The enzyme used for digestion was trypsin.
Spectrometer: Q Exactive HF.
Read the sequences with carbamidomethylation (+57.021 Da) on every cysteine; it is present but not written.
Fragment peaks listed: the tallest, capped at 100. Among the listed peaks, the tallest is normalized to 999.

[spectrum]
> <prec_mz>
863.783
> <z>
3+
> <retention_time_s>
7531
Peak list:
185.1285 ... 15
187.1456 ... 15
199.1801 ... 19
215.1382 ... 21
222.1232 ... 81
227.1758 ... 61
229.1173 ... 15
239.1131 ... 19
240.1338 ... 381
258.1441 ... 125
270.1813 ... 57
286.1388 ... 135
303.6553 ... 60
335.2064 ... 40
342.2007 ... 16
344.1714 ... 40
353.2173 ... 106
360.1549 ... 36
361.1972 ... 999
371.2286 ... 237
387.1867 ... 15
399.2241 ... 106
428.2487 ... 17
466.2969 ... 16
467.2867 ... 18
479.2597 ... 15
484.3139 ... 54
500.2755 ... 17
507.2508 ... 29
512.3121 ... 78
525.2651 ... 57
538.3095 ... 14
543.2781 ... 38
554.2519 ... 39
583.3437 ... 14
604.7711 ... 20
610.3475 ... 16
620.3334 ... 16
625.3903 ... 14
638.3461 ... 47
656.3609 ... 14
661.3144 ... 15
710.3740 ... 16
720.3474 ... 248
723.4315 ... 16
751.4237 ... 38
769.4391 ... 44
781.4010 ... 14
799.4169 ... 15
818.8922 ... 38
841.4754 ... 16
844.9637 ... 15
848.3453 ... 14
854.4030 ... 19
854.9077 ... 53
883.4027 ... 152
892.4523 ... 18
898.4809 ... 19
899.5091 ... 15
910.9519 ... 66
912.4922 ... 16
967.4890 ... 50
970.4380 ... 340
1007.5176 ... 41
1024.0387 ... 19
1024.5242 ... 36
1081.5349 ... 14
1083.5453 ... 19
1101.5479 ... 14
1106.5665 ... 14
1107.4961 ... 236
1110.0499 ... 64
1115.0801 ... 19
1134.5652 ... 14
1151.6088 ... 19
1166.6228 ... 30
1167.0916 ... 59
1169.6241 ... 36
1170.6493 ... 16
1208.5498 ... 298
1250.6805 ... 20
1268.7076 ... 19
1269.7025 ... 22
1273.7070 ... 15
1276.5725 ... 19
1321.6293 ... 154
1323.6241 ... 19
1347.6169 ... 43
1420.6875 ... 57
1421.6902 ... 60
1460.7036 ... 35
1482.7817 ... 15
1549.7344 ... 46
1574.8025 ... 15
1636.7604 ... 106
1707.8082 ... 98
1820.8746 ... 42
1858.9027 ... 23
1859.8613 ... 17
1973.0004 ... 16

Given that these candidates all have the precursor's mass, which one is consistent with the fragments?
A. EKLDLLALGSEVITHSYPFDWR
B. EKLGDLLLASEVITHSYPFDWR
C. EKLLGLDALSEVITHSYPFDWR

Answer: B
Count the b and y ions that match: 21 for A, 32 for B and 25 for C.

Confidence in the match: 0.99
Assigned peaks:
185.1285  int. LA
199.1801  int. LL-CO
215.1382  int. IT
227.1758  int. LL
229.1173  int. DL
239.1131  int. TH
240.1338  b2-H2O
258.1441  b2
286.1388  int. LGD
342.2007  int. DLL
344.1714  y2-NH3
353.2173  b3-H2O
360.1549  int. PFD
361.1972  y2
371.2286  b3
387.1867  int. ASEV
399.2241  int. LGDL
428.2487  b4
525.2651  b5-H2O
543.2781  b5
554.2519  y8(2+)
604.7711  y9(2+)
638.3461  b6-H2O
656.3609  b6
661.3144  y10(2+)
720.3474  y5
751.4237  b7-H2O
769.4391  b7
818.8922  y13(2+)
844.9637  b16-H2O(2+)
854.4030  y14(2+)
883.4027  y6
910.9519  y15(2+)
967.4890  y16(2+)
970.4380  y7
1024.0387  y17(2+)
1081.5349  y18(2+)
1101.5479  y19-NH3(2+)
1106.5665  b20-NH3(2+)
1107.4961  y8
1110.0499  y19(2+)
1115.0801  b20(2+)
1151.6088  b11-H2O
1166.6228  y20(2+)
1169.6241  b11
1208.5498  y9
1250.6805  b12-H2O
1268.7076  b12
1269.7025  b12 iso1
1321.6293  y10
1420.6875  y11
1421.6902  y11 iso1
1549.7344  y12
1636.7604  y13
1707.8082  y14
1820.8746  y15